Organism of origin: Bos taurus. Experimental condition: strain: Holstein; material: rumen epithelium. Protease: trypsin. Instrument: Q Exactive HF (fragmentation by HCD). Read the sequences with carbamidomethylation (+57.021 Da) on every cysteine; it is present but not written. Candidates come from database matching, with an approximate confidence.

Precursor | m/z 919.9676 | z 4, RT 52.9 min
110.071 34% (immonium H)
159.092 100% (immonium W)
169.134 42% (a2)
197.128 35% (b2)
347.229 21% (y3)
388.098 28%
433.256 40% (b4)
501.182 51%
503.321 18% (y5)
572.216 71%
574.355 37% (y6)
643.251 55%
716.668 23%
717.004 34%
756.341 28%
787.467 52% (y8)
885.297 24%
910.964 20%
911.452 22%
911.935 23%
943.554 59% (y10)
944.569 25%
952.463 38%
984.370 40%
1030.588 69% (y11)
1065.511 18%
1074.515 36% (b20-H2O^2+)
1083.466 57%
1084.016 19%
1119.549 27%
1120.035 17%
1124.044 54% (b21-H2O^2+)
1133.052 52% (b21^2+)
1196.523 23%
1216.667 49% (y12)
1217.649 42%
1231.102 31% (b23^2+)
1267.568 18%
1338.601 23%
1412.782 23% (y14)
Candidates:
1) (+26.02)-LGVHPLSCHGWILGEHGDSSVPVWSGVNVAGVSLK (prob. 0.35)
2) anything else (prob. 0.65)